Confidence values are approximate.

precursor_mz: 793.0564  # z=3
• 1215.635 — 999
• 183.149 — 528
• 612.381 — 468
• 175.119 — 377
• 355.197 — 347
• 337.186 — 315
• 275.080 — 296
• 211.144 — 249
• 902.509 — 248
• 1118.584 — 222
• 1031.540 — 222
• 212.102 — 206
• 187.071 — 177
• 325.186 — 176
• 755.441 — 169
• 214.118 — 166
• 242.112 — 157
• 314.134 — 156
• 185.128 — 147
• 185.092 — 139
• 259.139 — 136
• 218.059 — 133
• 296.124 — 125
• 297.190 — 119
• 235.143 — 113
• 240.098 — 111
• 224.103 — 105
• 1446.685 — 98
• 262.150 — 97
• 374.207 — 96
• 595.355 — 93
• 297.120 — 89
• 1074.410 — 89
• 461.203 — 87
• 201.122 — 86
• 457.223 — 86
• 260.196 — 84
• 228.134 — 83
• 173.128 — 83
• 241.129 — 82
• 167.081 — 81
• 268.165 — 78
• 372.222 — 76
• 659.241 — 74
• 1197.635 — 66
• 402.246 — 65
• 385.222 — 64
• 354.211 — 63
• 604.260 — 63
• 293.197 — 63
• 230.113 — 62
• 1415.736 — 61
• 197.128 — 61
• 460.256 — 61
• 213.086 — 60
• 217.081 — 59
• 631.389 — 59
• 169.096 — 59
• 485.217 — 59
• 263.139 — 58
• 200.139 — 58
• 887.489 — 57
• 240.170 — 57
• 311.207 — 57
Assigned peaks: y2 +IK (260.196) | y13 (1446.685) | b2 +AI (185.128)
Best match: AIC[+57.0215]GGPIYVSDNVGSHDFDLIK (confidence 0.60); else something unlisted (confidence 0.40)
Measured neutral mass: 2376.147 Da

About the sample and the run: Protein cleavage by trypsin. The fragmentation method was HCD.